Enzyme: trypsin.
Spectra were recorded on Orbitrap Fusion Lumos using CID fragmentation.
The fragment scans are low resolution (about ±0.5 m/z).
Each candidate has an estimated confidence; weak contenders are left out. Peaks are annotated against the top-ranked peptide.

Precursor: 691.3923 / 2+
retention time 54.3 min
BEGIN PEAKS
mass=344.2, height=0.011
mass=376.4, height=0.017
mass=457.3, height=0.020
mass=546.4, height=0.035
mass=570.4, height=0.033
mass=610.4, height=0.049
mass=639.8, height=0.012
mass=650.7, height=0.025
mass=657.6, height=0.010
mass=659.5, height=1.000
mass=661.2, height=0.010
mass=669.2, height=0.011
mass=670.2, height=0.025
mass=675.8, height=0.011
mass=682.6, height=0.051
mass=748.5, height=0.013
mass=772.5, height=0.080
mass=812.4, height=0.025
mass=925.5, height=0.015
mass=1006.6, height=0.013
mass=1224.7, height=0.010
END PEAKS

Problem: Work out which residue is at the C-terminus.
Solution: K = lysine.

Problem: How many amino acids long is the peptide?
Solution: Peptide length = 8 residues.

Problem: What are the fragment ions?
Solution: 376.4 is y1, 610.4 is y3, 812.4 is y5, 344.2 is b1, 457.3 is b2, 570.4 is b3, 772.5 is b5, 1006.6 is b7, 682.6 is p-H2O(2+)

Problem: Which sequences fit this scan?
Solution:
* [TMT6plex]-NLISDSM[Oxidation]K[TMT6plex] (99%)

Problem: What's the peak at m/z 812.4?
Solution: The peak at m/z 812.4 is y5: the last 5 residues (SDSMK), charge 1+.

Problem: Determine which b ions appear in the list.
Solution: b1, b2, b3, b5 and b7.